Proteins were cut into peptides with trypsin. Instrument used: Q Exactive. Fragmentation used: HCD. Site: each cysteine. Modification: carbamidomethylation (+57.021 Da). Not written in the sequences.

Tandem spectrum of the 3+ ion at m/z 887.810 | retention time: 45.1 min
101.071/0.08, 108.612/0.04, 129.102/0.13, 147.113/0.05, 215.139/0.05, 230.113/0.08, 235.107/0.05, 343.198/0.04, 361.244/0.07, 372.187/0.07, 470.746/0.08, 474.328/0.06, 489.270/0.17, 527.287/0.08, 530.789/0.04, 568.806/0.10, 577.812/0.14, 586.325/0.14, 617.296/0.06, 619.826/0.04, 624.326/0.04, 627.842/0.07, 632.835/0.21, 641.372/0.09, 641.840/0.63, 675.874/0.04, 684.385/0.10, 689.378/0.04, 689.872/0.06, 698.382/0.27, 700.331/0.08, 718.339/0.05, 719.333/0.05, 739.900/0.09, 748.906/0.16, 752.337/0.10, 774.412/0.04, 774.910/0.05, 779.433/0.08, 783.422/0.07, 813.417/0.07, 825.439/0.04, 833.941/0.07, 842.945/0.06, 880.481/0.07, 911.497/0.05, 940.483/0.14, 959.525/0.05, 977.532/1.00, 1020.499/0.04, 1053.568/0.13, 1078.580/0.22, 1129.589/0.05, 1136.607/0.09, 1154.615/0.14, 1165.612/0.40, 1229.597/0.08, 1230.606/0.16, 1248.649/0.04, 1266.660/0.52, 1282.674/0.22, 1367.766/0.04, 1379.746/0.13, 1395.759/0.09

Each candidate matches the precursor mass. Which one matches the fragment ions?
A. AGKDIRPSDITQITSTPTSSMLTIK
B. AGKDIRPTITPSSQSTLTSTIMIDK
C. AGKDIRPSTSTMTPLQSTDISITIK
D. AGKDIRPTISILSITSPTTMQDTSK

A, AGKDIRPSDITQITSTPTSSMLTIK. Compare the matched b and y ions: 25 for A, 4 for B, 8 for C and 3 for D.

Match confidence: secure, 99%
Assigned peaks: y1 (147.113); y3 (361.244); y4 (474.328); y7 (779.433); y8 (880.481); y9 (977.532); y9++ (489.270); y10 (1078.580); y11 (1165.612); y12 (1266.660); y13 (1379.746); b4 (372.187); b6 (641.372); b9 (940.483); b9++ (470.746); b10 (1053.568); b10++ (527.287); b11 (1154.615); b11++ (577.812); b12 (1282.674); b12++ (641.840); b13 (1395.759); b13++ (698.382); b14++ (748.906); b16++ (842.945); y1-H2O (129.102); y9-H2O (959.525); y10-H2O++ (530.789); y12-H2O (1248.649); b11-H2O (1136.607); b11-H2O++ (568.806); b12-H2O++ (632.835); b13-H2O++ (689.378); b13-NH3++ (689.872); b14-H2O++ (739.900); b15-H2O++ (783.422); b16-H2O++ (833.941); a2 (101.071); a13 (1367.766); int(IT) (215.139); int(TQ) (230.113); int(ITQ) (343.198); int(PTSSML) (617.296)